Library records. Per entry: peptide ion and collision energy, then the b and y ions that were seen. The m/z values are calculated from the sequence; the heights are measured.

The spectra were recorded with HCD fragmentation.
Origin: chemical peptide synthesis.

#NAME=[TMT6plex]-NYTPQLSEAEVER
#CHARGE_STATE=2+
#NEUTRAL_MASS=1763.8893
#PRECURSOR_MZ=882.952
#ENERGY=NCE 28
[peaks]
175.119, 41 y1
304.162, 5 y2
344.213, 36 b1
403.230, 21 y3
507.276, 42 b2
603.310, 32 y5
608.324, 100 b3
819.384, 16 y7
833.435, 14 b5
932.468, 11 y8
946.520, 16 b6
1033.552, 9 b7
1157.580, 83 y10
1162.594, 13 b8
1258.627, 27 y11
1362.674, 17 b10
1421.691, 14 y12
1590.785, 9 b12
//

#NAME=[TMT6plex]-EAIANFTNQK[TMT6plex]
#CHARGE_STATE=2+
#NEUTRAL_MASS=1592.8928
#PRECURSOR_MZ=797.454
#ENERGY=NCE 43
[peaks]
359.213, 72 b1
376.276, 29 y1
430.250, 100 b2
504.334, 16 y2
543.334, 50 b3
614.371, 27 b4
618.377, 17 y3
719.425, 15 y4
728.414, 30 b5
866.493, 8 y5
875.482, 11 b6
976.530, 5 b7
980.536, 7 y6
1051.573, 10 y7
1090.573, 4 b8
1235.695, 3 y9
//

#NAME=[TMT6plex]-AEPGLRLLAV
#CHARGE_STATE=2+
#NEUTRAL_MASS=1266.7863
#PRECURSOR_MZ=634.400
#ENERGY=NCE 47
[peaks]
118.086, 8 y1
189.123, 12 y2
301.207, 51 b1
302.207, 5 y3
427.258, 30 b6++
430.250, 100 b2
483.800, 3 b7++
484.300, 1 y9++
527.303, 7 b3
540.342, 2 b8++
571.393, 5 y5
575.861, 1 b9++
584.324, 82 b4
684.477, 2 y6
697.408, 22 b5
741.498, 3 y7
838.551, 58 y8
966.593, 2 b7
967.594, 5 y9
//

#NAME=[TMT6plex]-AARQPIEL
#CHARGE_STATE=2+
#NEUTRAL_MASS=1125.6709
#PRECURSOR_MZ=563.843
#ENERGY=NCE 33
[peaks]
132.102, 5 y1
261.145, 7 y2
301.207, 7 b1
328.706, 28 b4++
372.244, 4 b2
374.229, 2 y3
377.232, 8 b5++
433.774, 29 b6++
471.281, 12 y4
498.295, 100 b7++
528.346, 14 b3
599.340, 2 y5
656.404, 5 b4
826.478, 7 y7
866.541, 4 b6
//

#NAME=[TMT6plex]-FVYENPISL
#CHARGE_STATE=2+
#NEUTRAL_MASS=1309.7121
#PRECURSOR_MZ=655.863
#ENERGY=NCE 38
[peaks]
132.102, 3 y1
219.134, 8 y2
377.239, 8 b1
429.271, 2 y4
476.307, 24 b2
639.370, 26 b3
768.413, 48 b4
882.456, 100 b5
979.509, 2 b6
//

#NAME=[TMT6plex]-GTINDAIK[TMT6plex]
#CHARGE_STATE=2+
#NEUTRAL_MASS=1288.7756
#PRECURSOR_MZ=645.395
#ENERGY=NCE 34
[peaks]
287.192, 22 b1
376.276, 89 y1
388.239, 37 b2
489.360, 20 y2
501.323, 23 b3
560.397, 100 y3
615.366, 17 b4
675.424, 13 y4
730.393, 84 b5
789.467, 20 y5
801.430, 24 b6
902.551, 7 y6
914.514, 18 b7
1003.599, 4 y7
//

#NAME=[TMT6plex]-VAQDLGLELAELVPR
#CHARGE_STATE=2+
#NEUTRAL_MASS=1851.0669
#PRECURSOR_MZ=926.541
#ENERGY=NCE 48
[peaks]
175.119, 54 y1
272.172, 74 y2
329.239, 85 b1
371.240, 15 y3
400.276, 43 b2
484.324, 35 y4
528.334, 19 b3
643.361, 100 b4
684.404, 8 y6
756.445, 21 b5
797.488, 17 y7
813.467, 74 b6
1055.593, 32 b8
1096.636, 7 y10
1168.677, 4 b9
1209.720, 17 y11
1239.715, 3 b10
1324.747, 3 y12
1368.757, 2 b11
//

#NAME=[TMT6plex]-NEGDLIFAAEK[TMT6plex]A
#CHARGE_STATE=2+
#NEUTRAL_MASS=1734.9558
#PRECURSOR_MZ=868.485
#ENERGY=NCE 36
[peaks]
344.213, 28 b1
447.313, 52 y2
473.256, 39 b2
576.355, 27 y3
645.304, 100 b4
647.393, 40 y4
718.430, 36 y5
758.388, 65 b5
823.961, 31 b11++
865.498, 55 y6
871.472, 57 b6
978.582, 24 y7
1018.541, 25 b7
1089.578, 26 b8
1091.666, 28 y8
1160.615, 12 b9
1206.693, 8 y9
1263.715, 13 y10
1289.657, 10 b10
//

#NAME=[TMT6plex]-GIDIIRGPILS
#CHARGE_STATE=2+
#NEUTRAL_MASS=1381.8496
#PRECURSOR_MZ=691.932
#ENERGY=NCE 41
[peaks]
219.134, 8 y2
287.192, 23 b1
400.276, 12 b2
429.271, 3 y4
449.290, 21 b6++
477.800, 6 b7++
486.292, 2 y5
515.303, 100 b3
526.327, 8 b8++
582.869, 18 b9++
628.387, 65 b4
639.411, 13 b10++
642.393, 7 y6
741.471, 28 b5
755.477, 6 y7
868.561, 41 y8
897.572, 2 b6
983.588, 11 y9
1096.672, 4 y10
1164.730, 3 b9
//

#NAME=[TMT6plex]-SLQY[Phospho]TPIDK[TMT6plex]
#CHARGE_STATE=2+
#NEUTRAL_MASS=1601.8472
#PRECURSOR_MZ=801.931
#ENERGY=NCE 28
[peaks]
317.202, 21 b1
376.276, 100 y1
430.286, 24 b2
491.303, 27 y2
558.345, 14 b3
604.387, 1 y3
701.440, 25 y4
902.422, 14 b5
1045.517, 4 y6
1112.559, 7 b7
1173.575, 2 y7
1227.586, 21 b8
1286.660, 4 y8
//

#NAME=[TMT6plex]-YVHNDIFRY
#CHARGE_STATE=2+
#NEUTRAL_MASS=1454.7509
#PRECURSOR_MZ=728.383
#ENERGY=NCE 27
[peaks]
338.182, 4 y2
372.206, 4 b4++
393.234, 38 b1
429.719, 49 b5++
485.251, 6 y3
486.261, 18 b6++
492.302, 33 b2
559.795, 11 b7++
598.335, 90 y4
637.846, 48 b8++
713.362, 4 y5
743.404, 8 b4
827.405, 16 y6
858.431, 100 b5
964.464, 47 y7
971.515, 12 b6
1063.532, 47 y8
1118.583, 12 b7
//

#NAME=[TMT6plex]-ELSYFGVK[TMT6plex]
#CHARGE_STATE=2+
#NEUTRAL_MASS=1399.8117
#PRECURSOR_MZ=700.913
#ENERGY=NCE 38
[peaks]
359.213, 100 b1
376.276, 85 y1
472.297, 49 b2
475.344, 15 y2
532.366, 56 y3
559.329, 60 b3
679.434, 44 y4
722.392, 44 b4
842.497, 26 y5
869.461, 29 b5
926.482, 34 b6
929.529, 39 y6
1025.551, 21 b7
1042.613, 25 y7
//

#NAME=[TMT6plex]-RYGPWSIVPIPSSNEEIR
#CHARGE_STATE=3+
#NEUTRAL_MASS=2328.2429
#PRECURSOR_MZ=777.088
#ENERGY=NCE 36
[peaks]
175.119, 9 y1
288.203, 14 y2
352.208, 1 b4++
386.271, 2 b1
417.246, 4 y3
445.248, 5 b5++
466.228, 16 y8++
488.764, 57 b6++
545.306, 70 b7++
594.840, 60 b8++
643.366, 14 b9++
660.331, 2 y5
699.908, 8 b10++
747.363, 7 y6
834.395, 13 y7
889.488, 2 b5
931.448, 90 y8
976.520, 18 b6
1021.531, 1 b16++
1044.532, 8 y9
1089.604, 18 b7
1141.585, 100 y10
1188.673, 18 b8
1240.653, 8 y11
1353.737, 2 y12
1398.810, 4 b10
//